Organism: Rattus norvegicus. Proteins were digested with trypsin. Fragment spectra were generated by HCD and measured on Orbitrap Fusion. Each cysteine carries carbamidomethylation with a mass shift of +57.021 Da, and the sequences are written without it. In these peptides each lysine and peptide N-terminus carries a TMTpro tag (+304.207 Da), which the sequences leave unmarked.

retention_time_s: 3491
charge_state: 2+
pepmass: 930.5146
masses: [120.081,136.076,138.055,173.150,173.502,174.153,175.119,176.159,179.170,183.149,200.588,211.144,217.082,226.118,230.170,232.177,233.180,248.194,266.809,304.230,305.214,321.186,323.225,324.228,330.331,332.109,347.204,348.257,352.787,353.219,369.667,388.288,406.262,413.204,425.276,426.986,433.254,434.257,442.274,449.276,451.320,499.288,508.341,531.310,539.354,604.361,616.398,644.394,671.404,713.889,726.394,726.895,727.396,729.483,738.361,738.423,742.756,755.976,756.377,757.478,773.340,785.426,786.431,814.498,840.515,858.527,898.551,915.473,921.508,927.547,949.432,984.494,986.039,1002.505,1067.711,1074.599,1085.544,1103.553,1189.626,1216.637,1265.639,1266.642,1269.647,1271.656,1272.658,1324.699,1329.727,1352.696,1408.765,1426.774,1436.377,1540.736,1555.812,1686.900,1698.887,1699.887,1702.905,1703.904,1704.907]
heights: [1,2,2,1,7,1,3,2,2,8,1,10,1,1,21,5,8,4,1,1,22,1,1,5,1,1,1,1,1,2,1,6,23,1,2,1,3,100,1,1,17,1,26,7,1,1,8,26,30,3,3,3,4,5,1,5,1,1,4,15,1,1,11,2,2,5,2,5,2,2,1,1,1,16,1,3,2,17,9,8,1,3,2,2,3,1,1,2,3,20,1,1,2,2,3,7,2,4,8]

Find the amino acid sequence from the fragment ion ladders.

From precursor m/z 930.5146 and charge 2+, the neutral mass comes to 1859.015 Da.

Reading the y ions from the C-terminus, with water plus a proton (19.018) as the start:
y1 451.320: +432.302 = K(+304.21)
y2 508.341: +57.021 = G
y3 671.404: +163.063 = Y
y4 786.431: +115.027 = D
y5 915.473: +129.042 = E
y6 1002.505: +87.032 = S
y7 1103.553: +101.048 = T
y8 1216.637: +113.084 = L/I
y9 1329.727: +113.090 = L/I
y10 1426.774: +97.047 = P
Last y ion to MH+: 433.25 = E with the terminal +304.21

For the b series, read from the N-terminus and start from a proton (1.007):
b1 434.257: +433.250 = E with the terminal +304.21
b2 531.310: +97.053 = P
b3 644.394: +113.084 = L/I
b4 757.478: +113.084 = L/I
b5 858.527: +101.049 = T
b7 1074.599: +216.072 = possibly D + T, or E + S
b8 1189.626: +115.027 = D
b9 1352.696: +163.070 = Y
From: last b ion; to: whole peptide (MH+ - H2O); difference: 489.32 = possibly G + K(+304.21)

So the match is EPLLTSEDYGK, and its mass works out to 1859.017 Da. The mass differences alone cannot distinguish L from I.

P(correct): 0.99
Fragment matches: {"434.257": "b1+", "671.404": "y3+", "644.394": "b3+", "508.341": "y2+", "406.262": "a1+", "305.214": "cleaved tag", "1426.774": "y10+", "1103.553": "y7+", "451.320": "y1+", "1002.505": "y6+", "757.478": "b4+", "786.431": "y4+", "211.144": "int PL", "1189.626": "b8+", "616.398": "a3+", "1216.637": "y8+", "183.149": "int PL-CO", "531.310": "b2+", "324.228": "int PLL", "915.473": "y5+", "858.527": "b5+", "729.483": "a4+", "1074.599": "b7+", "713.889": "y10++", "1408.765": "y10-H2O+", "840.515": "b5-H2O+", "425.276": "int PLLT", "1085.544": "y7-H2O+", "1352.696": "b9+", "921.508": "precursor-H2O++", "136.076": "immonium Y", "927.547": "b6-H2O+", "332.109": "int SED", "1329.727": "y9+", "1324.699": "a9+", "217.082": "int SE", "984.494": "y6-H2O+"}